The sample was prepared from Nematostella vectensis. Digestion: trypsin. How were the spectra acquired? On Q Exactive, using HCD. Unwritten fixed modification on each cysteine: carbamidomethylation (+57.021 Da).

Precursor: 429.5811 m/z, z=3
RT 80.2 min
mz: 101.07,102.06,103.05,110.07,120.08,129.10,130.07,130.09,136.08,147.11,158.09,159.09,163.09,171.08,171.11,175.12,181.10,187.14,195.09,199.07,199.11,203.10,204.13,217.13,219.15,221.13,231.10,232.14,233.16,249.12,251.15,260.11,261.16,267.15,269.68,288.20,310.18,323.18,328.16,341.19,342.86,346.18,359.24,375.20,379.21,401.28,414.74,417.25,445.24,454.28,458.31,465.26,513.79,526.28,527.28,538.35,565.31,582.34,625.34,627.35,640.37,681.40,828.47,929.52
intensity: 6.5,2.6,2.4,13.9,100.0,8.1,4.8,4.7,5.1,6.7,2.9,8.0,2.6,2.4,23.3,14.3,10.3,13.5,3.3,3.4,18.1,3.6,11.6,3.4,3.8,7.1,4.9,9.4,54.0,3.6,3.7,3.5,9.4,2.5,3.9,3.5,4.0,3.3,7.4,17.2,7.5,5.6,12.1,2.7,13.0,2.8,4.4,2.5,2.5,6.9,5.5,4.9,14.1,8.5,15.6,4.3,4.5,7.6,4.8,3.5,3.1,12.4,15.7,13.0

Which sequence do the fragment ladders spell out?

Given a precursor m/z of 429.5811 and a charge of 3+, the neutral mass equals 1285.721 Da.

The y series is read from the C-terminus and starts from water plus a proton (19.018):
y1 147.11: +128.09 = K
y2 204.13: +57.02 = G
y3 341.19: +137.06 = H
y4 454.28: +113.09 = L/I
y5 582.34: +128.06 = Q
y6 681.40: +99.06 = V
y7 828.47: +147.07 = F
y8 929.52: +101.05 = T
The whole peptide (MH+) lies 357.21 above the last y ion, matching residues not identified by this step

What the steps support is [gap 357.21]TFVQLHGK; they leave the rest open. Leu and Ile weigh the same, so both are written L.

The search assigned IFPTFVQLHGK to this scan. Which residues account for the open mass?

357.21 Da is IFP, whose residues add up to 357.205.
The whole peptide comes to 1285.718 Da, against 1285.721 measured.

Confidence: very high
Assigned peaks: 101.07 imm. Q, 110.07 imm. H, 120.08 imm. F, 129.10 y1-H2O, 130.09 y1-NH3, 147.11 y1, 171.11 internal-PT-CO, 181.10 internal-PT-H2O, 195.09 internal-HG, 199.11 internal-PT, 204.13 y2, 221.13 internal-TF-CO, 233.16 a2, 249.12 internal-TF, 251.15 internal-LH, 261.16 b2, 323.18 y3-H2O, 328.16 internal-FPT-H2O, 341.19 y3, 342.86 y9³⁺, 346.18 internal-FPT, 375.20 internal-FVQ, 379.21 internal-QLH, 414.74 y7²⁺, 445.24 internal-PTFV, 454.28 y4, 465.26 y8²⁺, 513.79 y9²⁺, 565.31 y5-NH3, 582.34 y5, 681.40 y6, 828.47 y7, 929.52 y8